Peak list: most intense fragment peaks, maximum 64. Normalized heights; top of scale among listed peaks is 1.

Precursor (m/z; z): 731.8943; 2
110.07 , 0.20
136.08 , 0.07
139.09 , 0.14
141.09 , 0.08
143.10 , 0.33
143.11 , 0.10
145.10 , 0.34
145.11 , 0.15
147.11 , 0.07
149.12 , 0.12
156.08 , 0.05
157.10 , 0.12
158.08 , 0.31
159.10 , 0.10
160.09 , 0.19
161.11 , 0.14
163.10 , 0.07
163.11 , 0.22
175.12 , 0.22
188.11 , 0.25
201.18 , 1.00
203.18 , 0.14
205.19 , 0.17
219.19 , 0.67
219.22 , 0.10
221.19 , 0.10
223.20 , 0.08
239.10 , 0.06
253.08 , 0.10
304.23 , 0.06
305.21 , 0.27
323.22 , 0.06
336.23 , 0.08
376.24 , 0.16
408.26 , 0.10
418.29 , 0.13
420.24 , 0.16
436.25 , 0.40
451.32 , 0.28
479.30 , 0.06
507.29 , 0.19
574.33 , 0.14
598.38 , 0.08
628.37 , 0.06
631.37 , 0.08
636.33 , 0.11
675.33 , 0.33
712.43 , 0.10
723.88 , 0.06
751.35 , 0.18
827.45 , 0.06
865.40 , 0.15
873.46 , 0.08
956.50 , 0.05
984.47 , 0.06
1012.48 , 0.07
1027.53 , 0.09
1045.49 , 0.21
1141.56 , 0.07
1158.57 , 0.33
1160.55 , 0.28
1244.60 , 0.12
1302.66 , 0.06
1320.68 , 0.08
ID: (itraq8)-MAEDNFK(itraq8)
Confidence: high, 99%
Mods: an iTRAQ 8-plex tag on the N-terminus and an iTRAQ 8-plex tag on K7
Theoretical neutral mass: 1461.7747 Da
Bonds covered: 6 of 6
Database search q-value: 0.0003
Protein: Mitochondrial-processing peptidase subunit beta (C7M84_006669, A0A3R7STU0)
Position in protein: 243-249
Stretches of unproven order: none
Identified fragments:
451.32  y1
598.38  y2
712.43  y3
827.45  y4
956.50  y5
1027.53  y6
436.25  b1
507.29  b2
636.33  b3
751.35  b4
865.40  b5
1012.48  b6
408.26  a1
479.30  a2
984.47  a6
305.21  tag ion

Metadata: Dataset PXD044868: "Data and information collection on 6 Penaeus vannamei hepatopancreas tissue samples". The sample comes from Penaeus vannamei. Conditions of this sample: material: hepatopancreas; treatment: white spot syndrome virus infection; time: 12 h post infection. The digesting enzyme was trypsin. MS instrument: Q Exactive HF.